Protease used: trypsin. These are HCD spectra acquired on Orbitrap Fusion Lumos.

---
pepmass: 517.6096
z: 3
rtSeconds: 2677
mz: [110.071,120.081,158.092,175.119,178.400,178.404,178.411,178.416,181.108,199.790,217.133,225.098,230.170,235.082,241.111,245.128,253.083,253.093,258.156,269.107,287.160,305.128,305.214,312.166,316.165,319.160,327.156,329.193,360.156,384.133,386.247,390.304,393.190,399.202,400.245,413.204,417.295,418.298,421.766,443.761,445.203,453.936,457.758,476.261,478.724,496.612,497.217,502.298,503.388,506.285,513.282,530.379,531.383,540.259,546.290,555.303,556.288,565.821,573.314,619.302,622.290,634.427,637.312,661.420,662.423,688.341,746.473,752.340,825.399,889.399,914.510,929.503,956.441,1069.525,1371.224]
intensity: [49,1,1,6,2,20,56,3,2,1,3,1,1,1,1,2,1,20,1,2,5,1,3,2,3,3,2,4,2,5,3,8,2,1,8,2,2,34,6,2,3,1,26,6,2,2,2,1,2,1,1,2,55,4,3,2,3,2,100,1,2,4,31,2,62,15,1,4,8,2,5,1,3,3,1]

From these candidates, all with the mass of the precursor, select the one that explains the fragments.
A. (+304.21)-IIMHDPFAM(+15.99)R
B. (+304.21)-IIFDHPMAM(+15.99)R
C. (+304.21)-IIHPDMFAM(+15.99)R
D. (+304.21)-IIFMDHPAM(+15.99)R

A, which is (+304.21)-IIMHDPFAM(+15.99)R.

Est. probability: 0.99
Interpreted peaks:
110.071 Imm-H
120.081 Imm-F
158.092 y1-NH3
175.119 y1
217.133 internal-PF-CO
225.098 internal-HD-CO
241.111 internal-MH-CO
245.128 internal-PF
253.093 internal-HD
258.156 y2-CH4SO
269.107 internal-MH
287.160 y5-CH4SO^2+
305.128 y2-NH3
305.214 cleaved tag
316.165 internal-PFA
319.160 y5^2+
329.193 y3-CH4SO
360.156 internal-DPF
384.133 internal-MHD
390.304 a1
393.190 y3
400.245 b4^2+
413.204 y7-CH4SO^2+
418.298 b1
445.203 y7^2+
457.758 b5^2+
476.261 y4-CH4SO
497.217 internal-IMHD
503.388 a2
506.285 b6^2+
531.383 b2
540.259 y4
573.314 y5-CH4SO
634.427 a3
637.312 y5
662.423 b3
688.341 y6-CH4SO
752.340 y6
825.399 y7-CH4SO
889.399 y7
914.510 b5
956.441 y8-CH4SO
1069.525 y9-CH4SO